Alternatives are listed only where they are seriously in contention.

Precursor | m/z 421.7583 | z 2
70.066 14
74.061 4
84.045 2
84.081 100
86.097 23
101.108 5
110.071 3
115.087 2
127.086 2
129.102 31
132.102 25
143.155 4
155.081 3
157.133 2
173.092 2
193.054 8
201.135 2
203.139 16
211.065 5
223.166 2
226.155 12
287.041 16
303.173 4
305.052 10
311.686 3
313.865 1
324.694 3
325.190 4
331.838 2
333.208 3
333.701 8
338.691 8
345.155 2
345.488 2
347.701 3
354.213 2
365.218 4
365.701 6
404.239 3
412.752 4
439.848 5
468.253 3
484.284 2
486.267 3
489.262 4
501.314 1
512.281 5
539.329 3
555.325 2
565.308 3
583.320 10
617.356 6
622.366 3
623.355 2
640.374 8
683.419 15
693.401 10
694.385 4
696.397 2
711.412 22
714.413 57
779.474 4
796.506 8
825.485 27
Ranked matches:
  KPKQGTAL (99%)
Theoretical neutral mass: 841.5022 Da; Precursor mass error: -0.1 ppm; Intensity explained: 66%; Bonds covered: 6 of 7; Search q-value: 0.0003
Labelled peaks:
84.081  imm(K-NH3)
714.413  y7
132.102  y1
86.097  imm(L/I)
711.412  b7
203.139  y2
683.419  a7
70.066  imm(P)
226.155  b2
693.401  b7-H2O
583.320  internal PKQGTA
640.374  b6
617.356  y6
101.108  a1
512.281  internal PKQGT
412.752  precursor-H2O++
694.385  b7-NH3
74.061  imm(T)
489.262  y5
347.701  b7-NH3++
622.366  b6-H2O
539.329  b5
311.686  b6-H2O++
155.081  internal TA-H2O
354.213  internal PKQ
696.397  y7-H2O
84.045  imm(Q-NH3)
173.092  internal TA
623.355  b6-NH3

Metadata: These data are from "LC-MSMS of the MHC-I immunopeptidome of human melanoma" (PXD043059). Species: Homo sapiens. The sample: extract: MHC class I immunoprecipitated peptides. The peptides were analyzed without enzymatic digestion. Acquisition instrument: orbitrap.